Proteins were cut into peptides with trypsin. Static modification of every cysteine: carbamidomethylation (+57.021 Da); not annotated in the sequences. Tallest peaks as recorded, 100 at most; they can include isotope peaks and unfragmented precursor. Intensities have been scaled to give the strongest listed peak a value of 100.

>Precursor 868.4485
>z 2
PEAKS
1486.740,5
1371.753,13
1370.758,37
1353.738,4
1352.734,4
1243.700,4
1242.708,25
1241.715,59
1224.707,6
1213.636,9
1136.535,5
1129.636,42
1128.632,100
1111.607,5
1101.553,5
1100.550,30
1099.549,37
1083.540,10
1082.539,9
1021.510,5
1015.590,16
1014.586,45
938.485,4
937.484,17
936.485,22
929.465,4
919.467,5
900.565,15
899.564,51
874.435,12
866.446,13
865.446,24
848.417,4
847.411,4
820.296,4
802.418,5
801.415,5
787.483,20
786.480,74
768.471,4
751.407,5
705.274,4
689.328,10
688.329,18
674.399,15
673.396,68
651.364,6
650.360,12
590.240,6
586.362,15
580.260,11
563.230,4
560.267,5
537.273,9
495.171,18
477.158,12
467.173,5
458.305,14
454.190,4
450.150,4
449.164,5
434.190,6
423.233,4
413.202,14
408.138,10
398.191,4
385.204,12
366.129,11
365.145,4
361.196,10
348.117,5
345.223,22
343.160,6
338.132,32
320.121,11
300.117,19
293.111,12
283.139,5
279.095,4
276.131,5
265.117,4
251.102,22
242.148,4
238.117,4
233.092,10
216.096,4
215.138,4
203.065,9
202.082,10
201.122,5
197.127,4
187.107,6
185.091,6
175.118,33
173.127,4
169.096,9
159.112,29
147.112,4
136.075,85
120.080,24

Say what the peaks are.
136.075 Y immonium
173.127 LS-CO internal
175.118 y1
201.122 LS internal
203.065 b2
216.096 SQ internal
242.148 QL internal
251.102 N[Deamidated]Y-CO internal
265.117 YE-CO internal
279.095 N[Deamidated]Y internal
293.111 YE internal
338.132 a3
343.160 LND internal
345.223 y3
348.117 b3-H2O
366.129 b3
408.138 N[Deamidated]YE internal
458.305 y4
467.173 a4
477.158 b4-H2O
495.171 b4
586.362 y5
590.240 b5-H2O
673.396 y6
674.399 y6 isotope
705.274 b6-NH3
768.471 y7-H2O
786.480 y7
787.483 y7 isotope
820.296 b7-NH3
899.564 y8
900.565 y8 isotope
1014.586 y9
1015.590 y9 isotope
1111.607 y10-NH3
1128.632 y10
1129.636 y10 isotope
1241.715 y11
1242.708 y11 isotope
1352.734 y12-H2O
1353.738 y12-NH3
1370.758 y12
1371.753 y12 isotope

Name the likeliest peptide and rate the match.
SN[Deamidated]YELNDILSQLGIR
Reliability: 0.98
Also possible: nothing close

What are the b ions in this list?
b2, b3 and b4.

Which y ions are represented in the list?
y1, y3, y4, y5, y6, y7, y8, y9, y10, y11 and y12.